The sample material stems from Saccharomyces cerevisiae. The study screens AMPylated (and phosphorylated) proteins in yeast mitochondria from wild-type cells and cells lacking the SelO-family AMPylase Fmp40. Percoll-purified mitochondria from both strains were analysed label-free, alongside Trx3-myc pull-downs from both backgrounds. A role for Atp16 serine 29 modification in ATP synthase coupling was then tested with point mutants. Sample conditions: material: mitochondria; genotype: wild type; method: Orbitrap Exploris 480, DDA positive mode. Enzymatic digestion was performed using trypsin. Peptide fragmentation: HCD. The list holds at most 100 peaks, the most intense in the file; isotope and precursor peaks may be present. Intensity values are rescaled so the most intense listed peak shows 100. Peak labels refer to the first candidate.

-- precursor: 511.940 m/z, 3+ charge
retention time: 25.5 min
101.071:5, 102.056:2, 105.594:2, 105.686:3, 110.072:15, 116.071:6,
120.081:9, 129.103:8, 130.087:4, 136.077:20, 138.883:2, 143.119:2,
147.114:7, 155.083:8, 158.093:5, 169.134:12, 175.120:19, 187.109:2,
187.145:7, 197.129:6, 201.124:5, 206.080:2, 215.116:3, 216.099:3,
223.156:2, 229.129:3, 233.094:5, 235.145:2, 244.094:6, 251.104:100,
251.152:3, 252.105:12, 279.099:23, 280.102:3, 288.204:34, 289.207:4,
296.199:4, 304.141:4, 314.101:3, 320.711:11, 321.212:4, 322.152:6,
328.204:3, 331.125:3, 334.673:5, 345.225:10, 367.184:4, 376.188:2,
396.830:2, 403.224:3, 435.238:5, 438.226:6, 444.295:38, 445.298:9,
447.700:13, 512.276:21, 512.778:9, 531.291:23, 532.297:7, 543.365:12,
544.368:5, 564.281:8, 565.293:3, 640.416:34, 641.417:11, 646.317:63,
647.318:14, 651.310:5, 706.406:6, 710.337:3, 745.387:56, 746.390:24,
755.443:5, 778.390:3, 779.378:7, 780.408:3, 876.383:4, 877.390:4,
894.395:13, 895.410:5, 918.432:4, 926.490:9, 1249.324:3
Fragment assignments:
* 101.071 = Imm-Q
* 102.056 = Imm-E
* 110.072 = Imm-H
* 158.093 = y1-NH3
* 175.120 = y1
* 215.116 = y2-NH3
* 296.199 = int. PVV
* 304.141 = b3-H2O
* 320.711 = y6(2+)
* 321.212 = y6(2+) iso1
* 322.152 = b3
* 328.204 = y3-NH3
* 331.125 = int. SQD
* 345.225 = y3
* 435.238 = b4
* 444.295 = y4
* 445.298 = y4 iso1
* 447.700 = b8(2+)
* 543.365 = y5
* 544.368 = y5 iso1
* 564.281 = b5
* 640.416 = y6
* 641.417 = y6 iso1
* 651.310 = b6
* 755.443 = y7
* 779.378 = b7
* 876.383 = b8-H2O
* 877.390 = b8-H2O iso1
* 894.395 = b8
Ranking: {"PSHLESQDPVVLGR": "firm, 99%"}
PTMs: none; Backbone bonds with an ion: 10 of 13; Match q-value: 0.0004; Source protein: 2-oxoglutarate dehydrogenase, mitochondrial (KGD1, P20967); Species: Saccharomyces cerevisiae